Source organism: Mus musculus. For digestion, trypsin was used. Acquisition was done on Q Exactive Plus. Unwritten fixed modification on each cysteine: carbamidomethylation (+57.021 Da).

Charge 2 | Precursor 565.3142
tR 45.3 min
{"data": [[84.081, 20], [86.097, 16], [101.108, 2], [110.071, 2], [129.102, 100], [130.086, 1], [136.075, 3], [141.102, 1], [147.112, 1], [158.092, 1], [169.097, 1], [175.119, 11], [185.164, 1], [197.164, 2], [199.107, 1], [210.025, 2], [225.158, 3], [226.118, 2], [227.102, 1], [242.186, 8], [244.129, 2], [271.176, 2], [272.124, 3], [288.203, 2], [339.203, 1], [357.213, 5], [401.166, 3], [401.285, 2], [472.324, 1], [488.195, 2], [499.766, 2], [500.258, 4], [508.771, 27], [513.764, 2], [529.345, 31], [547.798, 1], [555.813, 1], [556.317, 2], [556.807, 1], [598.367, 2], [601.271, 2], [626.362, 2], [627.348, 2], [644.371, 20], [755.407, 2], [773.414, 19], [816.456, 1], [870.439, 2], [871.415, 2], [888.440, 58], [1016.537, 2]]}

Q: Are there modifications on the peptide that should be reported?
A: Yes, deamidation on N5.

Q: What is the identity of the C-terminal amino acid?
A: R, that is, arginine.

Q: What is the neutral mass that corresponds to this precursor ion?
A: Neutral mass: 1128.614 Da; formula: (m/z − 1.00728) × 2.

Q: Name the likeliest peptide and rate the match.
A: LKDEN(deam)GALIR
Confidence: 0.99

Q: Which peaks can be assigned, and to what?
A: [(175.119, "y1"), (288.203, "y2"), (401.285, "y3"), (472.324, "y4"), (529.345, "y5"), (644.371, "y6"), (773.414, "y7"), (888.440, "y8"), (1016.537, "y9"), (508.771, "y9^2"), (242.186, "b2"), (357.213, "b3"), (158.092, "y1-NH3"), (271.176, "y2-NH3"), (627.348, "y6-NH3"), (755.407, "y7-H2O"), (871.415, "y8-NH3"), (499.766, "y9-H2O^2"), (500.258, "y9-NH3^2"), (225.158, "b2-NH3"), (339.203, "b3-H2O"), (244.129, "int. KD"), (488.195, "int. KDEN(deam)"), (84.081, "imm K-NH3"), (86.097, "imm L/I"), (101.108, "imm K")]